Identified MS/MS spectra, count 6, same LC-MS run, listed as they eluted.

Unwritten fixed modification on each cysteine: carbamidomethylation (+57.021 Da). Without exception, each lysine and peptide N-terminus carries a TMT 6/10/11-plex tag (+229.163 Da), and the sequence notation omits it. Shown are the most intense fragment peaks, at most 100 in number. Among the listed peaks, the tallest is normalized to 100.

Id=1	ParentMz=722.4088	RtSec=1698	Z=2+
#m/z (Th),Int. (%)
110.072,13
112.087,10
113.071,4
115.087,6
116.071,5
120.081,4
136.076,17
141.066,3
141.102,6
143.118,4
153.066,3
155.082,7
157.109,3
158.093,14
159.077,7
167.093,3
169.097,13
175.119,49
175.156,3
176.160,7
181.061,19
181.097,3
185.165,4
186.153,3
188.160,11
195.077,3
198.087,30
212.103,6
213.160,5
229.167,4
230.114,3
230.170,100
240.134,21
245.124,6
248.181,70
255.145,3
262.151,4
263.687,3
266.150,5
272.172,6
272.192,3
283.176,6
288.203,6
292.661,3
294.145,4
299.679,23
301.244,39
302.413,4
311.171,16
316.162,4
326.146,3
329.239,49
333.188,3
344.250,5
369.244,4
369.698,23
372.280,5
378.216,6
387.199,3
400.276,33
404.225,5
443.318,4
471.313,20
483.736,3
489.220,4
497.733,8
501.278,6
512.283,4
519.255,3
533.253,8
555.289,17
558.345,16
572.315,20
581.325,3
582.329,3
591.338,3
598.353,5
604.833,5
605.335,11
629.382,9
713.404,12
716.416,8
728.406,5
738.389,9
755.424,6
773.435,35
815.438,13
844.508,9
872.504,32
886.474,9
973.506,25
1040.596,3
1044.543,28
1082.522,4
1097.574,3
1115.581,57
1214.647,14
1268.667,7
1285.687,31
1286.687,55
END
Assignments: 175.119 = y1 +R, 262.151 = y2 +S, 333.188 = y3 +A, 404.225 = y4 +A, 572.315 = y6 +PA, 728.406 = y8 +GV, 815.438 = y9 +S, 886.474 = y10 +A, 973.506 = y11 +S, 1044.543 = y12 +A, 1115.581 = y13 +A, 329.239 = b1 +V, 400.276 = b2 +A, 471.313 = b3 +A, 558.345 = b4 +S, 629.382 = b5 +A, 716.416 = b6 +S, 773.435 = b7 +G, 872.504 = b8 +V, 1040.596 = b10 +PA, 157.109 = y1-H2O, 158.093 = y1-NH3, 245.124 = y2-NH3, 316.162 = y3-NH3, 387.199 = y4-NH3, 555.289 = y6-NH3, 1097.574 = y13-H2O, 755.424 = b7-H2O, 301.244 = a1, 372.280 = a2, 443.318 = a3, 844.508 = a8, 713.404 = parent-H2O²⁺, 141.066 = int(AS-H2O), 141.102 = int(PA-CO), 159.077 = int(AS), 169.097 = int(PA), 212.103 = int(AAS-H2O), 230.114 = int(AAS), 240.134 = int(PAA), 311.171 = int(PAAA), 112.087 = Imm-R-NH3, 230.170 = whole tag
Match: VAASASGVPAAASR
Chance of being right: 0.99
Modifications: only the fixed ones; Bonds covered: 12 of 13; Observed mass: 1442.803 Da

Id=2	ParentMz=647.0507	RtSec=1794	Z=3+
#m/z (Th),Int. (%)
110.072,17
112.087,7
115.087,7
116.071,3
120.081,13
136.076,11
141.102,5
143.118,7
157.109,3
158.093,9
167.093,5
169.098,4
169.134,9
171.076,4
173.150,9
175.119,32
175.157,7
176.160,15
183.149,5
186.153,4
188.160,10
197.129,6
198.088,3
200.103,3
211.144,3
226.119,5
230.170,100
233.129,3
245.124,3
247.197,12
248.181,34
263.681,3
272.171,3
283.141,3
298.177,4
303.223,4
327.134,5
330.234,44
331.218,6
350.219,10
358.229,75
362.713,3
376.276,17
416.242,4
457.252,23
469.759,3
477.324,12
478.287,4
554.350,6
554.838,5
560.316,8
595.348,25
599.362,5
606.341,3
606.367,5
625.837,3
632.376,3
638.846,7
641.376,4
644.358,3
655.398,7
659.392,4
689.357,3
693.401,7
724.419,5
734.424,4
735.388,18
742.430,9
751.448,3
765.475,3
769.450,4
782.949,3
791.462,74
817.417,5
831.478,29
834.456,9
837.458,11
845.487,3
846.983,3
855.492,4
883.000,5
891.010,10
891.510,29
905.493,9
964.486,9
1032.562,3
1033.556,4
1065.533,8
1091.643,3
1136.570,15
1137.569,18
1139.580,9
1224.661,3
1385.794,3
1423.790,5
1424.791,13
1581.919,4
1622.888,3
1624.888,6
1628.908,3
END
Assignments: 376.276 = y1 +K, 477.324 = y2 +T, 606.367 = y3 +E, 734.424 = y4 +Q, 831.478 = y5 +P, 416.242 = y5²⁺, 599.362 = y8²⁺ +PLR, 1385.794 = y10 +TS, 693.401 = y10²⁺, 1581.919 = y12 +PV, 791.462 = y12²⁺, 358.229 = b1 +Q, 554.350 = b3 +PV, 655.398 = b4 +T, 742.430 = b5 +S, 554.838 = b8²⁺ +PLR, 782.949 = y12-NH3²⁺, 724.419 = b5-H2O, 1091.643 = b8-NH3, 330.234 = a1, 641.376 = parent-NH3³⁺, 298.177 = int(PVT), 595.348 = int(PVTSPL), 112.087 = Imm-R-NH3, 230.170 = whole tag
Match: QPVTSPLRPQETK
Chance of being right: 0.99
Modifications: only the fixed ones; Bonds covered: 9 of 12; Protein match: Methyl-accepting chemotaxis sensory transducer (Synpcc7942_1015, Q31PH4); Observed mass: 1938.130 Da
Probable co-eluting peptide: TFQEVAQSR (2+), giving 175.119 = y1, 478.287 = b2, 560.316 = y5, 606.341 = b3, 689.357 = y6, 735.388 = b4, 817.417 = y7, 834.456 = b5, 905.493 = b6, 964.486 = y8, 1033.556 = b7

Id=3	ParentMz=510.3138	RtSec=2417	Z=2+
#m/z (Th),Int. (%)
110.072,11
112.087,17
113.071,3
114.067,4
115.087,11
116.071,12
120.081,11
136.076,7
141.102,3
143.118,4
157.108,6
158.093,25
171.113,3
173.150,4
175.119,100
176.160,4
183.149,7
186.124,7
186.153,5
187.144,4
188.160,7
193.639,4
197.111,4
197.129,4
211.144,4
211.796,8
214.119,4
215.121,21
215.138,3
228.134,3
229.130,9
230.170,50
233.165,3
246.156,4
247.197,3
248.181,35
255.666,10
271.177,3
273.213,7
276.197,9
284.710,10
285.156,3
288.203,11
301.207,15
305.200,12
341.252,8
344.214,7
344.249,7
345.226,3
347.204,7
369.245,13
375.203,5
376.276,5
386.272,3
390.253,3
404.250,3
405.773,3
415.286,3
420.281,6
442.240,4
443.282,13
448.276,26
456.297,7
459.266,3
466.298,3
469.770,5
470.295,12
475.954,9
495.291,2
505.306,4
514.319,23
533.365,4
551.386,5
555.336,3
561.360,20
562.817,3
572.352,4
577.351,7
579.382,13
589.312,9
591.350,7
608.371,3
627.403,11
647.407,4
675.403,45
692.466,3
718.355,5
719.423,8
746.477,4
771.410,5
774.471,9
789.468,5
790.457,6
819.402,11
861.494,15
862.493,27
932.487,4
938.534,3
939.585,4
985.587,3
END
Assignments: 175.119 = y1 +R, 246.156 = y2 +A, 345.226 = y3 +V, 459.266 = y4 +N, 572.352 = y5 +I, 719.423 = y6 +F, 301.207 = b1 +A, 448.276 = b2 +F, 561.360 = b3 +I, 675.403 = b4 +N, 774.471 = b5 +V, 157.108 = y1-H2O, 158.093 = y1-NH3, 229.130 = y2-NH3, 442.240 = y4-NH3, 273.213 = a1, 420.281 = a2, 533.365 = a3, 647.407 = a4, 746.477 = a5, 285.156 = int(NVA), 375.203 = int(FIN), 112.087 = Imm-R-NH3, 120.081 = Imm-F, 230.170 = whole tag
Match: AFINVAR
Chance of being right: 0.99
Modifications: only the fixed ones; Bonds covered: 6 of 6; Protein match: Septum site-determining protein MinD (Synpcc7942_0896, Q31PU3); Observed mass: 1018.613 Da

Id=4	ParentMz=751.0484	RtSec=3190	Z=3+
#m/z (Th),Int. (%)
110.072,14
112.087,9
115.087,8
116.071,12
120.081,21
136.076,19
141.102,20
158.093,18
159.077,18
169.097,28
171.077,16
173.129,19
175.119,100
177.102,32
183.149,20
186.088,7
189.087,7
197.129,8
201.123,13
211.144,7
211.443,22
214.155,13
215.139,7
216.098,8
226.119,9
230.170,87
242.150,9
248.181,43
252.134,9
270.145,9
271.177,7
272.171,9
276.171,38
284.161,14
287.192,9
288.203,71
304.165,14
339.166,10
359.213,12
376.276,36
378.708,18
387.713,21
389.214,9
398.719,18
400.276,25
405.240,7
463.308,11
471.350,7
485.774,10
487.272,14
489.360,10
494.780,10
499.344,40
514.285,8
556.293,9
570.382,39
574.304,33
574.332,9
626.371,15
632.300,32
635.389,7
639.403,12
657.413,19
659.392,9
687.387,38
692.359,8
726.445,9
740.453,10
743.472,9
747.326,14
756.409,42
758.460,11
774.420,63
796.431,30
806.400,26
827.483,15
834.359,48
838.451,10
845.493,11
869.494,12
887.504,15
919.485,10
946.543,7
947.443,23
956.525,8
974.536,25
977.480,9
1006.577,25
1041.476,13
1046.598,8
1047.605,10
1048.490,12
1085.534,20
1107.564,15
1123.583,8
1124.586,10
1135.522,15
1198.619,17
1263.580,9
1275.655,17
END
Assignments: 175.119 = y1 +R, 389.214 = y3 +VD, 632.300 = y5 +NE, 747.326 = y6 +D, 834.359 = y7 +S, 947.443 = y8 +L, 1048.490 = y9 +T, 1135.522 = y10 +S, 1263.580 = y12 +GA, 359.213 = b1 +E, 487.272 = b2 +Q, 574.304 = b3 +S, 687.387 = b4 +I, 774.420 = b5 +S, 887.504 = b6 +I, 158.093 = y1-NH3, 556.293 = b3-H2O, 756.409 = b5-H2O, 869.494 = b6-H2O, 659.392 = a4, 216.098 = int(GAS), 112.087 = Imm-R-NH3, 230.170 = whole tag
Match: EQSISITGASTLSDNEVDR
Chance of being right: 0.99
Modifications: only the fixed ones; Bonds covered: 15 of 18; Observed mass: 2250.123 Da
Probable co-eluting peptide: GLVASTSEPATSINTSTDLR (3+), giving 288.203 = y2, 400.276 = b2, 499.344 = b3, 570.382 = b4, 657.413 = b5, 692.359 = y6, 758.460 = b6, 806.400 = y7, 845.493 = b7, 919.485 = y8, 974.536 = b8, 1107.564 = y10, 1275.655 = y12

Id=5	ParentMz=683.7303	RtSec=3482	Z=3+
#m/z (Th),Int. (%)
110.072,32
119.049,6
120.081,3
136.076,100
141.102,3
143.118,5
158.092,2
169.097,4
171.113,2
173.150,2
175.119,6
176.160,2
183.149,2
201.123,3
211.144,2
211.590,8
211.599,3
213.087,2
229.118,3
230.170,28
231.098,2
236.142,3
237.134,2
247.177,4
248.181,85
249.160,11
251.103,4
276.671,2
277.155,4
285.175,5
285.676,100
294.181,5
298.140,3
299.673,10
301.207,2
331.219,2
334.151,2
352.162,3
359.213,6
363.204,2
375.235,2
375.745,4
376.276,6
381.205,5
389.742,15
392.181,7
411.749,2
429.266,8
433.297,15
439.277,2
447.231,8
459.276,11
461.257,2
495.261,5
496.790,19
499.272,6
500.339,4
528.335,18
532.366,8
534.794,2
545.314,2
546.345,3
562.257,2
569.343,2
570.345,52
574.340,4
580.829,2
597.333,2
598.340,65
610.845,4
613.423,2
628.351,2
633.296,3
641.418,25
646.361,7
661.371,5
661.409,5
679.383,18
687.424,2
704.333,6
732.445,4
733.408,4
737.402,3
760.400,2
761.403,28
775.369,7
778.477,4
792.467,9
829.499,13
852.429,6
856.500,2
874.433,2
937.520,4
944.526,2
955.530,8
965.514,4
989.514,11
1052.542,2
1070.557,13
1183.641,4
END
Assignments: 376.276 = y1 +K, 433.297 = y2 +G, 532.366 = y3 +V, 661.409 = y4 +E, 732.445 = y5 +A, 829.499 = y6 +P, 944.526 = y7 +D, 301.207 = b1 +A, 429.266 = b2 +Q, 528.335 = b3 +V, 641.418 = b4 +I, 778.477 = b5 +H, 389.742 = b5²⁺, 439.277 = b6²⁺ +V, 496.790 = b7²⁺ +D, 610.845 = b9²⁺ +ID, 500.339 = a3, 613.423 = a4, 110.072 = Imm-H, 230.170 = whole tag
Match: AQVIHVDIDPAEVGK
Chance of being right: 0.99
Modifications: only the fixed ones; Bonds covered: 14 of 14; Observed mass: 2048.169 Da

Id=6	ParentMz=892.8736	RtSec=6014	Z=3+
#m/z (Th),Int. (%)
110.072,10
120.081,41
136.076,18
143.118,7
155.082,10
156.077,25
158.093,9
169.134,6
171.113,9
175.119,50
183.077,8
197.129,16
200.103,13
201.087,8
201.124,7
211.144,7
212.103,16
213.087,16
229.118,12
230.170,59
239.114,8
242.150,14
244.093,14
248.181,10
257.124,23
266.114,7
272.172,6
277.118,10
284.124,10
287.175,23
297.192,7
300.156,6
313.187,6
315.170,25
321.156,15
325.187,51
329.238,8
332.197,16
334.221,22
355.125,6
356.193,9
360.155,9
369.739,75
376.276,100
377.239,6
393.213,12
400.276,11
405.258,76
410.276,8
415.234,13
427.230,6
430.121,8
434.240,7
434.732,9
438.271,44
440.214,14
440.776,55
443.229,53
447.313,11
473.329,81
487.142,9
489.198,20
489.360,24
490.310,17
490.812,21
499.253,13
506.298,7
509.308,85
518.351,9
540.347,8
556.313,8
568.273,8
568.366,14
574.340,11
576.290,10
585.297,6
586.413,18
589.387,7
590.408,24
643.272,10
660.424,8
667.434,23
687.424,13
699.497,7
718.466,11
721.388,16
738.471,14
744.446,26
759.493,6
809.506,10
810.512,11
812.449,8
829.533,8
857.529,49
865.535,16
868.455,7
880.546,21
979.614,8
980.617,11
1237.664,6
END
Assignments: 376.276 = y1 +K, 473.329 = y2 +P, 586.413 = y3 +L, 699.497 = y4 +I, 574.340 = b4, 687.424 = b5 +L, 744.446 = b6 +G, 857.529 = b7 +L, 829.533 = a7, 230.170 = whole tag
Match: TSGVLGLPNLDQQALIQILPK
Chance of being right: 0.90
Modifications: only the fixed ones; Bonds covered: 8 of 20; Protein match: Response regulator receiver domain protein (CheY-like) (Synpcc7942_0365, Q31RC2); Observed mass: 2675.599 Da

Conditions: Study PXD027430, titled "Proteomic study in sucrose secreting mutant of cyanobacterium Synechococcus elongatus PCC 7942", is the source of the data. The sample comes from Synechococcus elongatus PCC 7942 = FACHB-805. Experimental condition: strain: PCC 7942. The enzyme used for digestion was trypsin. Acquisition was done on Q Exactive HF.